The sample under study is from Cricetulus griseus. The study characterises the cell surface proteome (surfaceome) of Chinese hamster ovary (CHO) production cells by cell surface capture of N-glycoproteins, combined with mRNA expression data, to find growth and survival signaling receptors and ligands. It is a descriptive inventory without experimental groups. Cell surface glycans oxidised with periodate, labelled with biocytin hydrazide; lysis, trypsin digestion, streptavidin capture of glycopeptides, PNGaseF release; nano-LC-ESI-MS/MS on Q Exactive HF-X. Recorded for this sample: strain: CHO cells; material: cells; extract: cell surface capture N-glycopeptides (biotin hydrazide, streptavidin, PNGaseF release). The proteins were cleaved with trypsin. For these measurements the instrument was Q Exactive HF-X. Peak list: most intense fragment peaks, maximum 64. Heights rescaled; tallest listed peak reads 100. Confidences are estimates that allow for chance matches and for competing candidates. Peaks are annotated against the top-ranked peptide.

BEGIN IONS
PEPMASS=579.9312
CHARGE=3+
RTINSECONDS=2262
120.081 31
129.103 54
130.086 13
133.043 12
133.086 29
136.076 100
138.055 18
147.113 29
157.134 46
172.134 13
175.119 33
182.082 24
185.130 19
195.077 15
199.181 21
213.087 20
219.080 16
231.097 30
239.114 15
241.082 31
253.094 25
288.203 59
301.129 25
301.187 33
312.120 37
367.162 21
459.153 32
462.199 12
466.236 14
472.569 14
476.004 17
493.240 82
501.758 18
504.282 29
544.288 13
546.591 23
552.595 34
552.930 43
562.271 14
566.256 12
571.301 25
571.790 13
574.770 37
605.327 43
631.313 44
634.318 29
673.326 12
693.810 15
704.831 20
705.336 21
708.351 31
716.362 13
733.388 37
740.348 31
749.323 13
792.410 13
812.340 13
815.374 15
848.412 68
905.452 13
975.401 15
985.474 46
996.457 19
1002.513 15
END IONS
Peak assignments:
  175.119 y1 +R
  288.203 y2 +L
  504.282 y4 +SE
  605.327 y5 +T
  733.388 y6 +Q
  848.412 y7 +N[+0.9840]
  985.474 y8 +H
  493.240 y8++
  574.770 y9++ +Y
  631.313 y10++ +L
  704.831 y11++ +M[+15.9949]
  740.348 y12++ +A
  716.362 y6-NH3
  566.256 y9-NH3++
  708.351 y12-CH4SO++
  241.082 b2-H2O
  312.120 b3-H2O
  459.153 b4-H2O
  231.097 a2
  219.080 internal AM[+15.9949]
  253.094 internal HN[+0.9840]
  301.129 internal YH
  136.076 immonium Y
  705.336 y11++ 13C
Top hit: EEAM[+15.9949]LYHN[+0.9840]QTSELR (99%)
Molecular formula: C72H112N20O28S
Calculated mass: 1736.7676 Da
Precursor mass error: +2.4 ppm
Intensity explained: 52%
Precursor neutral mass: 1736.772 Da
Order not fixed by the main ion series: S11-E12